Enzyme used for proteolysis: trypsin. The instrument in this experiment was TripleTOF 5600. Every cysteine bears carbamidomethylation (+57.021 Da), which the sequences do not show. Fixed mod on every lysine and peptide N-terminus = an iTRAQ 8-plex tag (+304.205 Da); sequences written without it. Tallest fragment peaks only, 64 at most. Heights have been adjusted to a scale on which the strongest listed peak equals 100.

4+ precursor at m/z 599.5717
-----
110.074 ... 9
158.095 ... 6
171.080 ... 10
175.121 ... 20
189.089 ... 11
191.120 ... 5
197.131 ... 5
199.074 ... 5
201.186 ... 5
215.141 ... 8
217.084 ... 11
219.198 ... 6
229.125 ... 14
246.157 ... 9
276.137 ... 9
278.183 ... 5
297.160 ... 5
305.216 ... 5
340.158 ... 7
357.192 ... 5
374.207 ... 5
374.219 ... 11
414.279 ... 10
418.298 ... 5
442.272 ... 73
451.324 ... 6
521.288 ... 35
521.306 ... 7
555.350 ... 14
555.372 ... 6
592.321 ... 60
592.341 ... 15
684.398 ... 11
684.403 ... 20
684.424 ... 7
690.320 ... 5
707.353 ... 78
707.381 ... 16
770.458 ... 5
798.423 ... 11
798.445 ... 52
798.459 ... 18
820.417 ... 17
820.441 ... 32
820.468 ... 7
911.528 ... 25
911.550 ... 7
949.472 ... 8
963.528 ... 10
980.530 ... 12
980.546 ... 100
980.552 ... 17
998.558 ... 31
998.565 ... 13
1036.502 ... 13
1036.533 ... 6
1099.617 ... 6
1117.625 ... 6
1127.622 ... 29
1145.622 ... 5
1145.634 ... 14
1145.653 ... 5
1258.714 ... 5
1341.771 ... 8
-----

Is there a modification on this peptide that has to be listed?
None.

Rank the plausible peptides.
HLENISFLTSELDAFQAR 99%

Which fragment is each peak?
175.121: y1 | 246.157: y2 | 374.219: y3 | 521.288: y4 | 592.321: y5 | 707.353: y6 | 820.441: y7 | 949.472: y8 | 1036.502: y9 | 442.272: b1 | 555.350: b2 | 278.183: b2²⁺ | 684.398: b3 | 798.445: b4 | 911.528: b5 | 998.558: b6 | 1145.622: b7 | 1258.714: b8 | 158.095: y1-NH3 | 229.125: y2-NH3 | 357.192: y3-NH3 | 690.320: y6-NH3 | 980.546: b6-H2O | 1127.622: b7-H2O | 1341.771: b9-H2O | 414.279: a1 | 189.089: TS internal | 199.074: SE-H2O internal | 215.141: LT internal | 217.084: SE internal | 276.137: FQ internal | 110.074: immonium H | 305.216: cleaved tag

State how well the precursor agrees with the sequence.
The calculated m/z is 599.5694, so the error is +3.8 ppm.

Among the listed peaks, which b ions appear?
b1, b2, b3, b4, b5, b6, b7 and b8.